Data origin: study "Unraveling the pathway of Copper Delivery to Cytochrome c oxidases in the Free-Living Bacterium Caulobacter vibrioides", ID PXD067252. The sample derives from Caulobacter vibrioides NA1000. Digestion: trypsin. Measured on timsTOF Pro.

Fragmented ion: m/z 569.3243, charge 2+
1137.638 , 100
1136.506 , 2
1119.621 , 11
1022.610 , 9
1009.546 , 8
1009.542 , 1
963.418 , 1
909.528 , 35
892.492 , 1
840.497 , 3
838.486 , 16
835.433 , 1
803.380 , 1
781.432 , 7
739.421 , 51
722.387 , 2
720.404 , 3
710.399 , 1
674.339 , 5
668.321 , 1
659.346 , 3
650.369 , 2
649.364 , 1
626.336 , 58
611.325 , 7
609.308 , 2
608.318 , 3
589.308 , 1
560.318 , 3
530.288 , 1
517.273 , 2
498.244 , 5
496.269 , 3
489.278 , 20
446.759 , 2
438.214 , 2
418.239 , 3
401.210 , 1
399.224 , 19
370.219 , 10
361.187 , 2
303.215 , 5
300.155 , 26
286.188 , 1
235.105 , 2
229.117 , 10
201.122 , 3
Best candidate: DLAVIHADRK 99%
Modified residues: none
Molecular formula: C49H84N16O15
Monoisotopic mass: 1136.6302 Da
Explained intensity: 82%
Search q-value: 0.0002
Protein: TonB-dependent outer membrane channel HutA (hutA, A0A0H3CA06)
Location: 642-651
Precursor neutral mass: 1136.634 Da
Stretches of unproven order: none
Peak labels:
1137.638 , 100 (precursor)
1136.506 , 2 (?)
1119.621 , 11 (?)
1022.610 , 9 (y9)
1009.546 , 8 (?)
1009.542 , 1 (?)
963.418 , 1 (?)
909.528 , 35 (y8)
892.492 , 1 (y8-NH3)
840.497 , 3 (?)
838.486 , 16 (y7)
835.433 , 1 (b8)
803.380 , 1 (?)
781.432 , 7 (?)
739.421 , 51 (y6)
722.387 , 2 (y6-NH3)
720.404 , 3 (b7)
710.399 , 1 (?)
674.339 , 5 (?)
668.321 , 1 (?)
659.346 , 3 (?)
650.369 , 2 (?)
649.364 , 1 (b6)
626.336 , 58 (y5)
611.325 , 7 (?)
609.308 , 2 (y5-NH3)
608.318 , 3 (?)
589.308 , 1 (?)
560.318 , 3 (precursor-H2O++)
530.288 , 1 (?)
517.273 , 2 (?)
498.244 , 5 (?)
496.269 , 3 (b9++)
489.278 , 20 (y4)
446.759 , 2 (y8-NH3++)
438.214 , 2 (?)
418.239 , 3 (y3)
401.210 , 1 (y3-NH3)
399.224 , 19 (b4)
370.219 , 10 (?)
361.187 , 2 (?)
303.215 , 5 (y2)
300.155 , 26 (b3)
286.188 , 1 (y2-NH3)
235.105 , 2 (?)
229.117 , 10 (b2)
201.122 , 3 (a2)